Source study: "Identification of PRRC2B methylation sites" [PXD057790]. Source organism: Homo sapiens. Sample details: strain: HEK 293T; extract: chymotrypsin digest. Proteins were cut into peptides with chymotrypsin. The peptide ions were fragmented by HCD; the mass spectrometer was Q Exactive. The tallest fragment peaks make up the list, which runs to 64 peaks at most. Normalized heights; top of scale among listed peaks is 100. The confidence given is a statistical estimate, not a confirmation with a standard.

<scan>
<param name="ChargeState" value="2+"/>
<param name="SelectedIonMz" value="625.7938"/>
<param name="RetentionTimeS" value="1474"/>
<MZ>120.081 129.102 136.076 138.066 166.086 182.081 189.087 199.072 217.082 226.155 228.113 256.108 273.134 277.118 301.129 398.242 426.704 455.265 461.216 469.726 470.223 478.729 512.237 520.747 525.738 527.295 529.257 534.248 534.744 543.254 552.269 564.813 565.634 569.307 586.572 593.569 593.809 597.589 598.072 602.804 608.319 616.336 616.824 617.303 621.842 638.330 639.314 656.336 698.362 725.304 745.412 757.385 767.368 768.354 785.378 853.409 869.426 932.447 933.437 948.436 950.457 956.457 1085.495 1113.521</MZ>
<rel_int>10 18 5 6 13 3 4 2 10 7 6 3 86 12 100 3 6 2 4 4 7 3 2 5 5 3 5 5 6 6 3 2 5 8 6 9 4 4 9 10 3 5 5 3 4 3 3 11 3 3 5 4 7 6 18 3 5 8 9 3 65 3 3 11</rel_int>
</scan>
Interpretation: HYPKTAGNSEF [confident, 99%]
PTMs: none; Molecular formula: C56H79N15O18; Calculated mass: 1249.5728 Da; Error: +0.2 ppm; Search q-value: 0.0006; Protein match: Eukaryotic translation initiation factor 4 gamma 2 (EIF4G2, P78344); Protein positions: 28-38; Taxon: Homo sapiens; Observed mass: 1249.573 Da; Specificity: one end was not made by the enzyme; Order not shown by the fragments: T5-A6, G7-N8
Ion assignments: y1 +F at 166.09 | y7 at 725.30 | y8 +K at 853.41 | y9 +P at 950.46 | y10 +Y at 1113.52 | b2 +HY at 301.13 | b6 at 698.36 | b8 +GN at 869.43 | b9 +S at 956.46 | b9++ at 478.73 | b10 +E at 1085.50 | b10++ at 543.25 | y2-H2O at 277.12 | y9-H2O at 932.45 | y9-NH3 at 933.44 | b8-NH3++ at 426.70 | b9-H2O++ at 469.73 | b9-NH3++ at 470.22 | b10-H2O++ at 534.25 | b10-NH3++ at 534.74 | a2 at 273.13 | int(SE-CO) at 189.09 | int(SE-H2O) at 199.07 | int(SE) at 217.08 | int(PK) at 226.16 | int(PKTA) at 398.24 | int(PKTAG) at 455.27 | int(PKTAGN) at 569.31 | imm. F at 120.08 | imm. Y at 136.08